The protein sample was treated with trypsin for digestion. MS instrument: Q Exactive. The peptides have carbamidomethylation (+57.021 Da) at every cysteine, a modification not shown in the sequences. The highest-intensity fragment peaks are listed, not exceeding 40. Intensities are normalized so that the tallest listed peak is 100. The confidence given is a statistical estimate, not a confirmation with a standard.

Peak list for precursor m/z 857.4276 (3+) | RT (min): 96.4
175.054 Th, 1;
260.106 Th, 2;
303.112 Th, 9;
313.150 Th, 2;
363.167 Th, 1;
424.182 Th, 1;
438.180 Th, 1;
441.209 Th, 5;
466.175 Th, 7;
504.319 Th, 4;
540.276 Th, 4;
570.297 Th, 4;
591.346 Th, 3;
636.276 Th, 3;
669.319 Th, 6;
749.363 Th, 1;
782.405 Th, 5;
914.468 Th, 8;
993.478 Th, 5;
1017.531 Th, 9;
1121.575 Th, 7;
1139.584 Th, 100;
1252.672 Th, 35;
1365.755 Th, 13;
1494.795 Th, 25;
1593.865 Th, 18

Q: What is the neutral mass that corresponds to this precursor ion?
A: 2569.261 Da, calculated as (m/z − 1.00728) × 3.

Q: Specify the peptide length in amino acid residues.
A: 22 amino acid residues.

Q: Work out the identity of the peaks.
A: y4 (504.319); y5 (591.346); y8 (914.468); y10 (1139.584); y10^2+ (570.297); y11 (1252.672); y12 (1365.755); y13 (1494.795); y14 (1593.865); y18^2+ (1017.531); b1 (175.054); b2 (303.112); b3 (466.175); y10-18 (1121.575); a3 (438.180); int PNT (313.150); int QYA (363.167); int PNTQ (441.209); int PNTQV (540.276); int PQGHES (636.276); int PNTQVE (669.319)

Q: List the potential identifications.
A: (+43.01)-MQYAPNTQVEILPQGHESPIFK
Reliability: probable, 90%

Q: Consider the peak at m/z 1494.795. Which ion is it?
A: The signal at m/z 1494.795 corresponds to y13, namely the last 13 residues (EILPQGHESPIFK), charge 1+.